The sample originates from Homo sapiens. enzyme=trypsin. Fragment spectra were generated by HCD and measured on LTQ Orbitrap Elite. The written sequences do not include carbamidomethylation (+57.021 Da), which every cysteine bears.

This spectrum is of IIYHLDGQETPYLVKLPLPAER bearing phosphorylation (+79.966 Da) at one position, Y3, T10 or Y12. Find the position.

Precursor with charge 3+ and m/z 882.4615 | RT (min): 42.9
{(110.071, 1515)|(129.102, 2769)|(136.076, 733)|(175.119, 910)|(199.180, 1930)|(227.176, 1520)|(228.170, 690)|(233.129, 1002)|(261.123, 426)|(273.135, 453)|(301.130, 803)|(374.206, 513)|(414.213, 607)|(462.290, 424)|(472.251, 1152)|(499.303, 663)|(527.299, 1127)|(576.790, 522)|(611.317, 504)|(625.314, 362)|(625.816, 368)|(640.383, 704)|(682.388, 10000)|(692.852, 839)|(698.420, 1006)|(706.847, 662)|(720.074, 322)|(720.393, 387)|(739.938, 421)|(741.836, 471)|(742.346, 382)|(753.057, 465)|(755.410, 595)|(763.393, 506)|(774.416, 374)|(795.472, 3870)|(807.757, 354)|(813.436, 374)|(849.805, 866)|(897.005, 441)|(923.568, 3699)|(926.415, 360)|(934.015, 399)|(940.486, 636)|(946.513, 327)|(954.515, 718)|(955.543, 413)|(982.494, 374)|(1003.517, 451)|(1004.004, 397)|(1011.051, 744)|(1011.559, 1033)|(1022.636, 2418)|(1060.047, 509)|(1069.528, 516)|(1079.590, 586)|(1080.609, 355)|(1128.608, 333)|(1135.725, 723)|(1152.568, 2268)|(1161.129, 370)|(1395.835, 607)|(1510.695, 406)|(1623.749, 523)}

Checked against y12++ at 698.420 and y12+ at 1395.835: T10 fits, no fit for Y12. The evidence from b4+ at 527.299, b5+ at 640.383 and b8+ at 940.486 fits T10 and not Y3. The modified residue is T10: IIYHLDGQET(+79.97)PYLVKLPLPAER.

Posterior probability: 0.99
Labelled peaks: [(682.388, "y6+"), (795.472, "y7+"), (923.568, "y8+"), (1022.636, "y9+"), (1152.568, "b10-H3PO4+"), (199.180, "a2+"), (227.176, "b2+"), (110.071, "imm. H"), (472.251, "y4+"), (527.299, "b4+"), (1011.559, "y18-H3PO4++ iso1"), (698.420, "y12++"), (233.129, "int(PY-CO)"), (175.119, "y1+"), (849.805, "prec-H3PO4+++"), (301.130, "int(YH)"), (1011.051, "y18-H3PO4++"), (136.076, "imm. Y"), (1135.725, "y10+"), (954.515, "y17-H3PO4++"), (640.383, "b5+"), (228.170, "int(VK)"), (499.303, "a4+"), (706.847, "b12-H3PO4++"), (940.486, "b8+"), (414.213, "int(IYH)"), (1395.835, "y12+"), (755.410, "b6+"), (1079.590, "y19-H3PO4++"), (1623.749, "b13+"), (576.790, "b10-H3PO4++"), (1069.528, "b9+"), (374.206, "int(PYL)"), (1060.047, "y18++"), (763.393, "b13-H3PO4++"), (273.135, "int(YH-CO)"), (897.005, "y16-H3PO4++"), (261.123, "int(PY)"), (462.290, "y8++"), (739.938, "y13-H3PO4++"), (982.494, "b16++"), (1161.129, "y20-H3PO4++"), (625.816, "b11-H3PO4++ iso1"), (625.314, "b11-H3PO4++")]